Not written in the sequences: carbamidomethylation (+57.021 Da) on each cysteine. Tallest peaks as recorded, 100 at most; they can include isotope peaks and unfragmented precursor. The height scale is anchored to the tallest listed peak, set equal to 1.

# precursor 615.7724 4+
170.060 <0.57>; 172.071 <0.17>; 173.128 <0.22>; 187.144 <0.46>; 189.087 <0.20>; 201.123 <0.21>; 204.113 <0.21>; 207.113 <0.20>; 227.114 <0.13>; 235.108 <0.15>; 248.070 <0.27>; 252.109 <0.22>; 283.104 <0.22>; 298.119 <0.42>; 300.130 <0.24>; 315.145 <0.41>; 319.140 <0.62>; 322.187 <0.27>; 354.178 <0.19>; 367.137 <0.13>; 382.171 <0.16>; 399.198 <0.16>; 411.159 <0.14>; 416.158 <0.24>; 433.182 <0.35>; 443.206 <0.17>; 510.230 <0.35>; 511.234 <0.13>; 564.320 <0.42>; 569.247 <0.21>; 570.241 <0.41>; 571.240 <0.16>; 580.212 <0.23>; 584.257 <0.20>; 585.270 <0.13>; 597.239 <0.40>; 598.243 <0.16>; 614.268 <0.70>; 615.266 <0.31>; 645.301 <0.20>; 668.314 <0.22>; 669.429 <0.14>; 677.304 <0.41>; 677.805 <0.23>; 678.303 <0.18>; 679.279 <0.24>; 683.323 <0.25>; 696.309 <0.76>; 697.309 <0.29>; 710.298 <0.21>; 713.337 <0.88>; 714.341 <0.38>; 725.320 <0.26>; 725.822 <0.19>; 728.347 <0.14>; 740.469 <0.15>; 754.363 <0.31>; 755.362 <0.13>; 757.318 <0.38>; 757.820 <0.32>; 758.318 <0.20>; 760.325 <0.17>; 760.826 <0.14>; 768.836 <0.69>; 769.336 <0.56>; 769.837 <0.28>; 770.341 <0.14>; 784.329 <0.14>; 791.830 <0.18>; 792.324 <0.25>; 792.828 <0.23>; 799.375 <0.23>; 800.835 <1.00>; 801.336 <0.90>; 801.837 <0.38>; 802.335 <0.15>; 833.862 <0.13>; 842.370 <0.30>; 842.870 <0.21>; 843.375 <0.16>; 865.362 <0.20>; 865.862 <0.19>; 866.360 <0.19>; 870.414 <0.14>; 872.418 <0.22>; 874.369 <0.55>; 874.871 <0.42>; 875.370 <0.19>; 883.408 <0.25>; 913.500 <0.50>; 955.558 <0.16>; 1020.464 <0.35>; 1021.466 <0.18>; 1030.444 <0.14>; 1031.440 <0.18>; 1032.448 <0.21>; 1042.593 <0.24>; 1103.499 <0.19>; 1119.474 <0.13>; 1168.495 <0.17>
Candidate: WQQGNVFSCSVM[+15.9949]HEALHNHY
Confidence: 0.99
Lower-ranked matches: none
Formula: C107H150N32O32S2
Theoretical neutral mass: 2459.0535 Da
Error: +2.8 ppm
Matched intensity: 67%
Bond coverage: 15 of 19
Neutral mass: 2459.060 Da
Ion assignments: 172.071 [internal GN], 207.113 [internal FS-CO], 235.108 [internal FS], 248.070 [internal SC], 252.109 [internal HN], 298.119 [b2-NH3], 300.130 [internal QGN], 315.145 [b2], 319.140 [y2], 322.187 [internal ALH], 399.198 [internal QGNV], 416.158 [y3-NH3], 433.182 [y3], 443.206 [b3], 569.247 [y19++++], 570.241 [y4], 571.240 [y4 isotope], 584.257 [y9++], 597.239 [b5-NH3], 598.243 [b5-NH3 isotope], 645.301 [y11-CH4SO++], 677.304 [y11++], 677.805 [y11++ isotope], 678.303 [y11++ 2nd isotope], 683.323 [y5], 696.309 [b6-NH3], 697.309 [b6-NH3 isotope], 713.337 [b6], 714.341 [b6 isotope], 725.320 [y12-CH4SO++], 725.822 [y12-CH4SO++ isotope], 754.363 [y6], 755.362 [y6 isotope], 757.318 [y12++], 757.820 [y12++ isotope], 758.318 [y12++ 2nd isotope], 768.836 [y13-CH4SO++], 769.336 [y13-CH4SO++ isotope], 769.837 [y13-CH4SO++ 2nd isotope], 770.341 [y13-CH4SO++ 3rd isotope], 791.830 [y13-H2O++], 792.324 [y13-NH3++], 792.828 [y13-NH3++ isotope], 800.835 [y13++], 801.336 [y13++ isotope], 801.837 [y13++ 2nd isotope], 802.335 [y13++ 3rd isotope], 842.370 [y14-CH4SO++], 842.870 [y14-CH4SO++ isotope], 843.375 [y14-CH4SO++ 2nd isotope], 865.362 [y14-H2O++], 865.862 [y14-H2O++ isotope], 866.360 [y14-H2O++ 2nd isotope], 874.369 [y14++], 874.871 [y14++ isotope], 875.370 [y14++ 2nd isotope], 883.408 [y7], 1020.464 [y8], 1021.466 [y8 isotope], 1103.499 [y9-CH4SO]

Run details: The origin of the sample is Homo sapiens. Recorded for this sample: material: serum antibodies; extract: desmoglein affinity column unbound fraction; method: LC-MS/MS, Q Exactive Plus. Dissociation method: HCD.